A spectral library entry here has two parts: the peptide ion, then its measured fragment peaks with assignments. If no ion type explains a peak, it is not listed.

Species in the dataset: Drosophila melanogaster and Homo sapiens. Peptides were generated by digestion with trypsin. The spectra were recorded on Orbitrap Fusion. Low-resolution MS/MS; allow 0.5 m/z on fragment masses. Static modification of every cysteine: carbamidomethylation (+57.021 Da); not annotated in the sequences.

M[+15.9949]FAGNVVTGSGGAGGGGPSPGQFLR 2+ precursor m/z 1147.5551
175.09; 53.2% (y1),
295.02; 30.3% (b2),
366.00; 81.9% (b3),
519.09; 29.2% (b5-H2O),
520.13; 30.0% (b5-NH3),
565.17; 32.3% (y12++),
619.11; 37.1% (b6-NH3),
636.18; 100.0% (b6),
717.14; 49.6% (y6 or b7-H2O),
718.24; 93.0% (b7-NH3),
719.32; 31.7% (b7-NH3 isotope),
804.34; 32.8% (y7),
836.15; 29.2% (b8),
901.26; 40.0% (y8),
958.41; 41.3% (y9),
1015.45; 42.7% (y10),
1072.39; 40.2% (y11),
1200.80; 39.7% (y13)
Confidence in the match: confident

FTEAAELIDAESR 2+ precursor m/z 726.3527
175.08; 86.0% (y1),
231.10; 76.4% (b2-H2O),
462.15; 61.1% (y4),
577.09; 51.8% (y5),
690.29; 61.7% (y6),
717.29; 56.3% (precursor-H2O++),
803.32; 100.0% (y7),
932.37; 74.6% (y8),
1003.31; 71.0% (y9)
Confidence in the match: confident

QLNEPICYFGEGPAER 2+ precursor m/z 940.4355
175.06; 31.3% (y1),
214.11; 61.1% (a2),
224.10; 30.8% (b2-H2O),
242.10; 31.4% (b2),
338.12; 25.7% (b3-H2O),
339.13; 77.6% (b3-NH3),
356.09; 28.4% (b3),
467.17; 46.2% (b4-H2O),
468.11; 53.8% (b4-NH3),
472.18; 27.3% (y4),
485.07; 29.7% (b4),
529.21; 69.6% (y5),
530.22; 18.2% (y5 isotope),
698.43; 41.0% (y12++),
715.15; 71.8% (y7),
862.25; 58.7% (y8),
863.24; 27.6% (y8 isotope),
931.55; 100.0% (precursor-H2O++),
1025.38; 36.1% (y9),
1026.29; 26.2% (y9 isotope),
1185.37; 46.7% (y10),
1186.36; 25.4% (y10 isotope),
1395.50; 30.0% (y12),
1396.48; 29.1% (y12 isotope)
Confidence in the match: confident

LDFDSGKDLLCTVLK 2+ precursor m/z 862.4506
120.10; 30.3% (immonium F),
129.09; 28.0% (y1-H2O),
147.14; 28.5% (y1),
201.17; 12.1% (a2),
229.14; 26.5% (b2),
242.14; 7.5% (y2-H2O),
260.20; 46.0% (y2),
359.20; 11.8% (y3),
460.25; 12.2% (y4),
491.15; 14.4% (b4),
617.35; 32.9% (y11++),
620.26; 20.7% (y5),
683.35; 6.9% (b12++),
733.39; 14.8% (y6),
739.56; 8.2% (y13-H2O++),
748.48; 100.0% (y13++),
763.32; 9.4% (b7),
805.97; 30.2% (y14++),
846.45; 13.5% (y7),
853.59; 25.0% (precursor-H2O++),
878.27; 13.0% (b8),
961.40; 34.2% (y8),
962.41; 9.7% (y8 isotope),
991.35; 12.6% (b9),
1089.54; 10.1% (y9),
1104.45; 11.6% (b10),
1105.43; 7.2% (b10 isotope),
1146.49; 19.8% (y10),
1147.48; 9.3% (y10 isotope),
1233.53; 11.4% (y11),
1234.49; 8.2% (y11 isotope)
Confidence in the match: confident